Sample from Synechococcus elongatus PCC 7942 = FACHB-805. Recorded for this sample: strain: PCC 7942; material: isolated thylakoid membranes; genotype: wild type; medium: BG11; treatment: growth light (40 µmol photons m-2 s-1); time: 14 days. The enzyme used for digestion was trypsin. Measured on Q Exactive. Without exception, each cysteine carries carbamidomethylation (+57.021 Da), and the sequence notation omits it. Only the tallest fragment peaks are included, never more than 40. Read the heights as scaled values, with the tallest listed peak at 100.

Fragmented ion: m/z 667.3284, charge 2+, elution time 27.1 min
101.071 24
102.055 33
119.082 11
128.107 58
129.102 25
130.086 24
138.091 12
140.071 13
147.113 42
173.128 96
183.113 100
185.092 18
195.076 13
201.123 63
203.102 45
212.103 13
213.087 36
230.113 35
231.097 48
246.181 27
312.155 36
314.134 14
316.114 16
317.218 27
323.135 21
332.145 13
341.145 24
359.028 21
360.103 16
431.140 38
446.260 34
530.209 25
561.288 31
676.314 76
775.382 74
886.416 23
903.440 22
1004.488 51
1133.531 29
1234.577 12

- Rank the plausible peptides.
  VTETQVDDEAVK (99%)

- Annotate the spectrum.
  147.113 is y_1 | 246.181 is y_2 | 317.218 is y_3 | 446.260 is y_4 | 561.288 is y_5 | 676.314 is y_6 | 775.382 is y_7 | 903.440 is y_8 | 1004.488 is y_9 | 1133.531 is y_10 | 1234.577 is y_11 | 201.123 is b_2 | 129.102 is y_1-H2O | 130.086 is y_1-NH3 | 886.416 is y_8-NH3 | 183.113 is b_2-H2O | 312.155 is b_3-H2O | 173.128 is a_2 | 203.102 is internal TE-CO | 212.103 is internal TQ-H2O | 213.087 is internal TE-H2O | 230.113 is internal TQ | 231.097 is internal TE | 314.134 is internal TET-H2O | 316.114 is internal DEA | 332.145 is internal TET | 360.103 is internal DDE | 431.140 is internal DDEA | 101.071 is Imm-Q | 102.055 is Imm-E

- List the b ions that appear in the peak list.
  b2.

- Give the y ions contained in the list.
  y1, y2, y3, y4, y5, y6, y7, y8, y9, y10 and y11.

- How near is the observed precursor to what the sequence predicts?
  Since the calculated m/z is 667.3277, the error works out to +1.0 ppm.